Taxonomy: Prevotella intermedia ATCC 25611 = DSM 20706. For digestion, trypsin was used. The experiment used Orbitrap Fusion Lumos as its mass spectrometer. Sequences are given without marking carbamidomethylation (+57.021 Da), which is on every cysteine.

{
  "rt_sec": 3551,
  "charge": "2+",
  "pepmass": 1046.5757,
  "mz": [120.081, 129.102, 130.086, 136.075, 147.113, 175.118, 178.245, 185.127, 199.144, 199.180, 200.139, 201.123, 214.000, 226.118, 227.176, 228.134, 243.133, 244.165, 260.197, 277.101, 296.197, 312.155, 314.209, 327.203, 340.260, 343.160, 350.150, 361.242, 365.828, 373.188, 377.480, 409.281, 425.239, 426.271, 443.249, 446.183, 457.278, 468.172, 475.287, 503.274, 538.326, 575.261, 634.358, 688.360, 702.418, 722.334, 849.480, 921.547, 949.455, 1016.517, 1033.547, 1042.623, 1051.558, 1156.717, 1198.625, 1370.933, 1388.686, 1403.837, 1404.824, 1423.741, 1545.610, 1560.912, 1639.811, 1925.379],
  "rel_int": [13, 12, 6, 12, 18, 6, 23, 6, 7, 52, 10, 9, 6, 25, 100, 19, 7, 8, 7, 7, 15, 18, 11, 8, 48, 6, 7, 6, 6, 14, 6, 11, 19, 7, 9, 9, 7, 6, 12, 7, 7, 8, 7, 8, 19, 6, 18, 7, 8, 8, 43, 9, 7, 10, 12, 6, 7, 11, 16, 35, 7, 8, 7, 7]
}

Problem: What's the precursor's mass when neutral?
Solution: 2091.137 Da [(m/z − 1.00728) × 2].

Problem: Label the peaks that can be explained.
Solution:
m/z 227.176: b2
m/z 199.180: a2
m/z 340.260: b3
m/z 1033.547: y8-H2O
m/z 1423.741: y11
m/z 226.118: PQ internal
m/z 702.418: y6
m/z 228.134: NL internal
m/z 849.480: y7
m/z 147.113: y1
m/z 296.197: LLS-H2O internal
m/z 373.188: PQF internal
m/z 120.081: F immonium
m/z 129.102: y1-H2O
m/z 475.287: y4
m/z 1198.625: y9
m/z 314.209: LLS internal
m/z 200.139: NL-CO internal
m/z 201.123: LS internal
m/z 443.249: LLSE internal
m/z 575.261: PQFW[Oxidation] internal
m/z 1051.558: y8
m/z 350.150: FW[Oxidation] internal
m/z 1639.811: y13
m/z 457.278: y4-H2O
m/z 260.197: y2
m/z 130.086: y1-NH3
m/z 722.334: PQFW[Oxidation]F internal
m/z 361.242: y3

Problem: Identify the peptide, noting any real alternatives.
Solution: LILLSEPQFW[Oxidation]FNLNTLK
Assignment confidence: fairly high